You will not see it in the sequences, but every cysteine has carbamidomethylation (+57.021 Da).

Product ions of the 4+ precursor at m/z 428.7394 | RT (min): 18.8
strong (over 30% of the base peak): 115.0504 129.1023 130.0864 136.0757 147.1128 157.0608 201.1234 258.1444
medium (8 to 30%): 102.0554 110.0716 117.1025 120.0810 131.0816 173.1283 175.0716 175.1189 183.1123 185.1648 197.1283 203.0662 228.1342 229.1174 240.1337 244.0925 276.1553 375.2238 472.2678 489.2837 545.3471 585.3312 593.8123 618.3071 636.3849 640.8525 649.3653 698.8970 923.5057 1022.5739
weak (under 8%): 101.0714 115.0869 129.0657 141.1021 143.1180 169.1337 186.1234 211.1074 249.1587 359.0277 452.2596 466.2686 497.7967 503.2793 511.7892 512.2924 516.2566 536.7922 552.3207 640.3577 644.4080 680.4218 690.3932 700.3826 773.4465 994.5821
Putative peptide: SDIVQLRGPKNEVEK
Probability: 0.99
Other contenders: -
Chemical formula: C73H126N22O25 | Theoretical neutral mass: 1710.9264 Da | Share of listed intensity explained: 39% | Bond coverage: 8 of 14 | From protein: Vigilin (HDLBP, Q00341) | Taxon: Homo sapiens | Order not fixed by the main ion series: S1-D2, L6-K10, N11-E12
Assignments: y1 (147.1128) | y2 (276.1553) | y3 (375.2238) | y5 (618.3071) | y10 2+ (585.3312) | y11 2+ (649.3653) | y12 2+ (698.8970) | y12 3+ (466.2686) | b2 (203.0662) | y1-H2O (129.1023) | y1-NH3 (130.0864) | y2-H2O (258.1444) | y11-H2O 2+ (640.3577) | y11-NH3 2+ (640.8525) | a2 (175.0716) | Q immonium (101.0714) | E immonium (102.0554)

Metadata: The sample under study is from Homo sapiens. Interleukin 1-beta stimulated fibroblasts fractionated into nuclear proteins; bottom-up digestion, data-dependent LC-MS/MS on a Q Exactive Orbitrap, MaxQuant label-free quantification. Conditions of this sample: material: fibroblast cells; treatment: interleukin 1-beta; extract: nuclear protein fraction; method: data-dependent LC-MS/MS, Q Exactive, label-free. The enzyme used for digestion was trypsin. Fragmented using HCD.